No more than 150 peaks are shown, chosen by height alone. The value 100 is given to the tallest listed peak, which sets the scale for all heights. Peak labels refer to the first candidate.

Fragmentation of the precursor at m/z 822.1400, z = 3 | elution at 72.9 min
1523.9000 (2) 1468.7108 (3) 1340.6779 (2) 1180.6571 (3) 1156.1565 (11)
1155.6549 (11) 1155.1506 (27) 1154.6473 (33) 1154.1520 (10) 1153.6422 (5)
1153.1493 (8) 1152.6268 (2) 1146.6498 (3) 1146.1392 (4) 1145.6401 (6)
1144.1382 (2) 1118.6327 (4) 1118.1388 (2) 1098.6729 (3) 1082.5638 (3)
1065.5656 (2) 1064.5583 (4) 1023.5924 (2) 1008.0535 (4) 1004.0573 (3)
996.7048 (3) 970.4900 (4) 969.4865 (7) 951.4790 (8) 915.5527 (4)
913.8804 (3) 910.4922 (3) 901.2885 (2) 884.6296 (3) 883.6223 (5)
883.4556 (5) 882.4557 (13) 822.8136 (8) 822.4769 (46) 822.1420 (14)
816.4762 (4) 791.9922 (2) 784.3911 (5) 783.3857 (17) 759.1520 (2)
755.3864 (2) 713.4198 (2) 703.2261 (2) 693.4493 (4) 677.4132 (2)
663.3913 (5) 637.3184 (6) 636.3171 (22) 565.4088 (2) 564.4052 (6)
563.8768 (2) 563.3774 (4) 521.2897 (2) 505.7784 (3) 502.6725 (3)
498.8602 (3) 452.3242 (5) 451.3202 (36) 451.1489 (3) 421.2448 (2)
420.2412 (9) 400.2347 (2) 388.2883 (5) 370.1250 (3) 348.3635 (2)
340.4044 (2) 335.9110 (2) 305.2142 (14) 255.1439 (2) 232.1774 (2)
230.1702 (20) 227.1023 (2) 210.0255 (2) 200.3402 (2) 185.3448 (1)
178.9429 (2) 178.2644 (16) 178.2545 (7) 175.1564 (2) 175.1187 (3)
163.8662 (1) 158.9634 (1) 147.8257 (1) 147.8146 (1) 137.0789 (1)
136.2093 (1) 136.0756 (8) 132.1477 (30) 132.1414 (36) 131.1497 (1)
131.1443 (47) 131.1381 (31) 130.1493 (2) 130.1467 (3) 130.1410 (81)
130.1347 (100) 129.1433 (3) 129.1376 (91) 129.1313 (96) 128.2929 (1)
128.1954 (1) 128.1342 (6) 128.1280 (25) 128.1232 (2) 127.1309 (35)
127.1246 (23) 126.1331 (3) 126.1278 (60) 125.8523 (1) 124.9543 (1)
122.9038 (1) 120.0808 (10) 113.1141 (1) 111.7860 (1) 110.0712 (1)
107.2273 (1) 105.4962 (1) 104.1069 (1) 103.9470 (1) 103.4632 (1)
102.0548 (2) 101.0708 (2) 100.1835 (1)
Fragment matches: 451.3202 [y1], 883.6223 [y2], 996.7048 [y3], 498.8602 [y3²⁺], 563.3774 [y4²⁺], 791.9922 [y8²⁺], 420.2412 [b1], 521.2897 [b2], 636.3171 [b3], 783.3857 [b4], 882.4557 [b5], 969.4865 [b6], 1082.5638 [b7], 1468.7108 [b10], 951.4790 [b6-H2O], 1064.5583 [b7-H2O], 755.3864 [a4], 816.4762 [prec-NH3³⁺], 822.1420 [prec³⁺], 101.0708 [imm Q], 102.0548 [imm E], 120.0808 [imm F], 305.2142 [tag ion], 126.1278 [reporter ion], 126.1331 [reporter ion], 127.1246 [reporter ion], 127.1309 [reporter ion], 128.1232 [reporter ion], 128.1280 [reporter ion], 128.1342 [reporter ion], 129.1313 [reporter ion], 129.1376 [reporter ion], 129.1433 [reporter ion], 130.1347 [reporter ion], 130.1410 [reporter ion], 130.1467 [reporter ion], 131.1381 [reporter ion], 131.1443 [reporter ion], 131.1497 [reporter ion], 132.1414 [reporter ion], 132.1477 [reporter ion], 421.2448 [b1 isotope], 452.3242 [y1 isotope], 563.8768 [y4²⁺ isotope], 637.3184 [b3 isotope], 784.3911 [b4 isotope], 883.4556 [b5 isotope], 884.6296 [y2 isotope], 970.4900 [b6 isotope], 1065.5656 [b7-H2O isotope]
Shortlist:
1. (tmtpro)-DTDFVSLQEELK(tmtpro)K(tmtpro) [99%]
Mods: a TMTpro tag on the N-terminus, a TMTpro tag on K12 and a TMTpro tag on K13; Molecular formula: C92[13C]21H185N19[15N]6O34; Bond coverage: 11 of 12; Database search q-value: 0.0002; Source protein: Sarcolemmal membrane-associated protein (Slmap, Q3URD3); Species: Mus musculus; Residues whose order the peaks leave open: Q8-E9

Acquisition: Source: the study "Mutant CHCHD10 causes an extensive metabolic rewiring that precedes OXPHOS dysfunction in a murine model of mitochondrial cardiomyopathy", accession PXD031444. In terms of species, the sample is from Mus musculus. The sample: material: heart. The protease used was trypsin. Spectra were recorded on Orbitrap Fusion Lumos using HCD fragmentation.